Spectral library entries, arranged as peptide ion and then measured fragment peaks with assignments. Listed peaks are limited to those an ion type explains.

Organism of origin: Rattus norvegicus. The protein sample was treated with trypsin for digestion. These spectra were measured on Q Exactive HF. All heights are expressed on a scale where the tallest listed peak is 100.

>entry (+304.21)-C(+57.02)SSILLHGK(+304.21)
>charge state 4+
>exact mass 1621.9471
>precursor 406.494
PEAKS
> {645.40, 100} [y3]
> {110.07, 88} [H immonium]
> {508.34, 87} [y2]
> {758.48, 17} [y4]
> {451.32, 15} [y1]
> {305.21, 15} [whole tag]
> {871.57, 11} [y5]
> {251.15, 9} [int LH]
> {639.31, 9} [b3]
> {199.18, 5} [int IL-CO]
> {223.16, 4} [int LH-CO]
> {195.09, 4} [int HG]
> {364.23, 4} [int LLH]
> {984.65, 3} [y6]
> {837.48, 3} [a5]
> {227.18, 3} [int IL]
> {627.39, 2} [y3-H2O]
> {1140.71, 1} [y8-H2O]
> {752.39, 1} [b4]
> {865.47, 1} [b5]
Reliability: very high, 99%

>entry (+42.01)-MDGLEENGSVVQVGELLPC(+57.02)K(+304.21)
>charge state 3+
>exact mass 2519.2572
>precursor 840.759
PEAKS
> {708.40, 100} [y3]
> {346.11, 32} [b3]
> {289.09, 12} [b2]
> {611.35, 12} [y2]
> {451.32, 11} [y1]
> {459.19, 10} [b4]
> {821.49, 10} [y4]
> {174.06, 7} [b1]
> {888.34, 5} [b8]
> {1120.64, 5} [y7]
> {588.23, 5} [b5]
> {146.06, 4} [a1]
> {286.14, 3} [int DGL]
> {300.16, 3} [int GLE]
> {228.13, 3} [int VQ]
> {187.07, 3} [int GE]
> {173.06, 2} [int DG]
> {431.20, 2} [a4]
> {415.18, 2} [int DGLE]
> {934.57, 2} [y5]
> {957.36, 2} [b9-H2O]
> {243.13, 2} [int LE]
> {1056.43, 2} [b10-H2O]
> {717.28, 2} [b6]
> {1219.70, 2} [y8]
> {258.09, 2} [int PC(+57.02)]
> {414.20, 2} [int QVGE]
> {230.10, 1} [int PC(+57.02)-CO]
> {259.09, 1} [int EE]
> {305.21, 1} [whole tag]
> {327.20, 1} [int VVQ]
> {1155.49, 1} [b11-H2O]
> {399.22, 1} [int VGEL]
Reliability: very high, 99%

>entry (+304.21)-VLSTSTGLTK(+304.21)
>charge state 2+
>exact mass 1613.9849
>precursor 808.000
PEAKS
> {451.32, 100} [y1]
> {404.28, 82} [b1]
> {1211.71, 48} [y9]
> {305.21, 47} [whole tag]
> {1098.63, 39} [y8]
> {517.37, 38} [b2]
> {552.37, 36} [y2]
> {722.47, 30} [y4]
> {1063.63, 29} [b8]
> {376.29, 29} [a1]
> {1011.60, 22} [y7]
> {604.40, 21} [b3]
> {1164.68, 20} [b9]
> {823.52, 20} [y5]
> {705.45, 16} [b4]
> {893.53, 14} [b6]
> {911.56, 14} [y6 isotope]
> {910.55, 13} [y6]
> {665.45, 13} [y3]
> {950.55, 10} [b7]
> {687.44, 10} [b4-H2O]
> {774.46, 9} [b5-H2O]
> {1035.64, 7} [a8]
> {793.48, 7} [b5 isotope]
> {792.48, 7} [b5]
> {932.54, 6} [b7-H2O]
> {875.52, 5} [b6-H2O]
> {1193.71, 4} [y9-H2O]
> {1080.62, 4} [y8-H2O]
> {489.37, 3} [a2]
Reliability: very high, 99%

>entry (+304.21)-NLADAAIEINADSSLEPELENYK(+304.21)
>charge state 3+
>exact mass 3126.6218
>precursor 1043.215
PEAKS
> {860.48, 100} [b6]
> {1196.65, 90} [y7]
> {1102.61, 63} [b8]
> {789.44, 39} [b5]
> {973.56, 39} [b7]
> {451.32, 29} [y1]
> {718.41, 28} [b4]
> {728.43, 22} [y3]
> {1400.77, 21} [b11]
> {1215.69, 19} [b9]
> {857.47, 16} [y4]
> {614.38, 16} [y2]
> {970.55, 13} [y5]
> {603.38, 9} [b3]
> {227.10, 8} [int EP]
> {1179.63, 7} [y7-NH3]
> {1329.73, 7} [b10]
> {243.13, 6} [int IE]
> {1307.68, 6} [y8-H2O]
> {532.34, 5} [b2]
> {1074.61, 5} [a8]
> {186.09, 4} [int NA]
> {305.21, 4} [whole tag]
> {1438.78, 4} [y9]
> {469.23, 4} [int LEPE]
> {419.26, 4} [b1]
> {340.19, 4} [int LEP]
> {301.11, 3} [int NAD]
> {339.17, 3} [int EIN-H2O]
> {199.11, 3} [int EP-CO]
> {357.18, 3} [int EIN]
> {1515.80, 3} [b12]
> {1099.60, 3} [y6]
> {228.13, 3} [int IN]
> {746.34, 3} [int PELENY]
> {1085.58, 2} [b8-NH3]
> {583.27, 2} [int PELEN]
> {1932.00, 2} [b16]
> {136.08, 2} [Y immonium]
> {711.40, 2} [y3-NH3]
> {414.20, 2} [int INAD]
> {215.14, 2} [int IE-CO]
> {1612.84, 2} [y11]
> {201.12, 2} [int SL]
> {842.47, 1} [b6-H2O]
> {314.17, 1} [int AIE]
> {388.15, 1} [int NADS]
> {173.13, 1} [int SL-CO]
> {187.07, 1} [int AD]
> {832.49, 1} [a6]
Reliability: very high, 99%

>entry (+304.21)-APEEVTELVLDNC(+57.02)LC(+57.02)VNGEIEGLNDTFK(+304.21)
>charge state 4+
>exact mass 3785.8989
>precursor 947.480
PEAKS
> {913.49, 100} [b6-H2O]
> {1042.54, 99} [b7-H2O]
> {1060.55, 76} [b7]
> {1173.63, 75} [b8]
> {830.46, 70} [b5]
> {731.39, 67} [b4]
> {1272.70, 61} [b9]
> {451.32, 58} [y1]
> {598.39, 50} [y2]
> {928.51, 48} [y5]
> {931.51, 40} [b6]
> {699.44, 38} [y3]
> {1098.61, 30} [y7]
> {814.46, 29} [y4]
> {1774.88, 29} [b13]
> {376.25, 23} [b1]
> {1227.65, 23} [y8]
> {1385.79, 15} [b10]
> {602.35, 13} [b3]
> {1340.74, 9} [y9]
> {911.48, 9} [y5-NH3]
> {231.10, 9} [int TE]
> {1500.81, 8} [b11]
> {1081.59, 8} [y7-NH3]
> {301.11, 6} [int NGE]
> {213.09, 6} [int TE-H2O]
> {1210.63, 6} [y8-NH3]
> {503.19, 6} [int LDNC(+57.02)]
> {1640.85, 6} [y12]
> {910.49, 6} [y5-H2O]
> {1526.80, 6} [y11]
> {1041.59, 6} [y6]
> {390.11, 5} [int DNC(+57.02)]
> {120.08, 5} [F immonium]
> {300.16, 5} [int GEI]
> {796.45, 5} [y4-H2O]
> {243.13, 5} [int EL]
> {230.08, 5} [int DN]
> {305.21, 4} [whole tag]
> {1155.62, 4} [b8-H2O]
> {348.26, 4} [a1]
> {172.07, 4} [int NG]
> {434.15, 4} [int C(+57.02)LC(+57.02)]
> {344.18, 4} [int TEL]
> {187.07, 3} [int GE]
> {414.20, 3} [int NGEI]
> {343.16, 3} [int LDN]
> {274.12, 3} [int C(+57.02)L]
> {374.15, 3} [int C(+57.02)VN]
> {400.18, 3} [int VNGE]
> {275.08, 3} [int NC(+57.02)]
> {1623.82, 3} [y12-NH3]
> {1508.78, 3} [y11-H2O]
> {1080.60, 3} [y7-H2O]
> {215.14, 3} [int EL-CO]
> {685.30, 3} [int PEEVTE]
> {213.16, 3} [int LV]
> {1756.87, 2} [b13-H2O]
> {2318.13, 2} [b18]
> {1323.71, 2} [y9-NH3]
> {185.16, 2} [int LV-CO]
> {388.16, 2} [int NC(+57.02)L]
Reliability: very high, 99%

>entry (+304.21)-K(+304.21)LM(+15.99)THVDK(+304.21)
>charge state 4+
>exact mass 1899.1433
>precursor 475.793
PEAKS
> {110.07, 100} [H immonium]
> {566.35, 81} [y2]
> {1034.69, 53} [b4-CH4SO]
> {665.42, 46} [y3]
> {451.32, 42} [y1]
> {1098.68, 29} [b4]
> {850.60, 26} [b2]
> {1207.75, 25} [a5]
> {1171.74, 19} [b5-CH4SO]
> {997.64, 19} [b3]
> {305.21, 18} [whole tag]
> {802.47, 18} [y4]
> {933.64, 18} [b3-CH4SO]
> {1385.84, 15} [b7-CH4SO]
> {1235.74, 13} [b5]
> {737.52, 12} [b1]
> {709.52, 8} [a1]
> {822.61, 8} [a2]
> {1080.68, 8} [b4-H2O]
> {903.53, 4} [y5]
Reliability: very high, 99%